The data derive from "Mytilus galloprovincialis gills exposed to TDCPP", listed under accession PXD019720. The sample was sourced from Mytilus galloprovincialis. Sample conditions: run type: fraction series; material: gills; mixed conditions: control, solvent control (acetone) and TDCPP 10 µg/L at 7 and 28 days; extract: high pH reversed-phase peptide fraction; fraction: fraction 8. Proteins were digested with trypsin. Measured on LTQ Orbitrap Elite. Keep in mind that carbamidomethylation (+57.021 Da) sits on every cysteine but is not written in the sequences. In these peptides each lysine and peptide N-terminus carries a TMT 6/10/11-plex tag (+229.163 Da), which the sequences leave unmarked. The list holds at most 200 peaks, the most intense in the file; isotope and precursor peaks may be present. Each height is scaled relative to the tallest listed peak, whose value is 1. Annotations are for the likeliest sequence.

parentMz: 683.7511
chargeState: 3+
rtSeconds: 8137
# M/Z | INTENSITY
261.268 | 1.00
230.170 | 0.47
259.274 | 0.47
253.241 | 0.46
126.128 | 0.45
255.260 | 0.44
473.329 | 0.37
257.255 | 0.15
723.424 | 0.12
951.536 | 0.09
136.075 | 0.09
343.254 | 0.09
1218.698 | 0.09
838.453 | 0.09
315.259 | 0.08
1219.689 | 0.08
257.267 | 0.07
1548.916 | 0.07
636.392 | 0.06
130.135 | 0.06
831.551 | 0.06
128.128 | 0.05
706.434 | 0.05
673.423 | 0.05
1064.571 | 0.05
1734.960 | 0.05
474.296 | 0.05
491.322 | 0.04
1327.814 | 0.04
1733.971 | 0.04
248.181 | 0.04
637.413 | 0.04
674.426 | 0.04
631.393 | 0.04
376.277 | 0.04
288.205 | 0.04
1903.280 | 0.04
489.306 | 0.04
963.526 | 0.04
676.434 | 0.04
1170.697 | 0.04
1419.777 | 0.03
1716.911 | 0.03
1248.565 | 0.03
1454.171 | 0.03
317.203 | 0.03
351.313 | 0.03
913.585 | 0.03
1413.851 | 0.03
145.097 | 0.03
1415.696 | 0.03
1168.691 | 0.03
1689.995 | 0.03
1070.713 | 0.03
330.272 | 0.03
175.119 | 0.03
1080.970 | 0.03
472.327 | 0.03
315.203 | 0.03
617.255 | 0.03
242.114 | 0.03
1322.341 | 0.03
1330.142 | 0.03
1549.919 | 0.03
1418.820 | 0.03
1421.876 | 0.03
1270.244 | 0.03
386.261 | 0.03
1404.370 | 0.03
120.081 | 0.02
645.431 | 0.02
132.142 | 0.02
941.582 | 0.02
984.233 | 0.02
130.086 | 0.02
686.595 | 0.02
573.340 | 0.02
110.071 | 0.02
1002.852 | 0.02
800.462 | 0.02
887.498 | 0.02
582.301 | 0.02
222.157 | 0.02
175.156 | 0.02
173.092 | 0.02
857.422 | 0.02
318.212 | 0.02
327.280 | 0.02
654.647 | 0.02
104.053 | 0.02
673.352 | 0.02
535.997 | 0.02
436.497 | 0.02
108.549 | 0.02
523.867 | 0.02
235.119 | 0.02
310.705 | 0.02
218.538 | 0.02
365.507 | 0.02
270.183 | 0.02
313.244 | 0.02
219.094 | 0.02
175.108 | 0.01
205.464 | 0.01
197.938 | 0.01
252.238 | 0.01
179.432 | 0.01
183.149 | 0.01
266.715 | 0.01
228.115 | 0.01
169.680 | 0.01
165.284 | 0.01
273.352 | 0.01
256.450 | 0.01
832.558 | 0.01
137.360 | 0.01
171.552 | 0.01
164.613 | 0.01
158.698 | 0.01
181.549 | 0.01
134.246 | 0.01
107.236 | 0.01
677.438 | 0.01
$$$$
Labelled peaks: cleaved tag = 230.170, tag reporter = 126.128, y2 = 473.329, y4 = 723.424, y6 = 951.536, immonium Y = 136.075, b1 = 343.254, y9 = 1218.698, y5 = 838.453, a1 = 315.259, y3 = 636.392, tag reporter = 130.135, b3 = 831.551, tag reporter = 128.128, b2 = 474.296, y1 = 376.277, b9 = 1413.851, immonium M = 104.053, b3 M+1 = 832.558
Likeliest peptide: IMKPGILDSYPK
P(correct): 0.99
Mods: only the fixed ones
Monoisotopic mass: 2048.2313 Da
Precursor mass error: +0.1 ppm
Intensity explained: 31%
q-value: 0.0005
Source protein: glutathione transferase (MGAL_10B052408, A0A8B6CC47)
Organism: Mytilus galloprovincialis
Residues the ladder does not order: P4-I6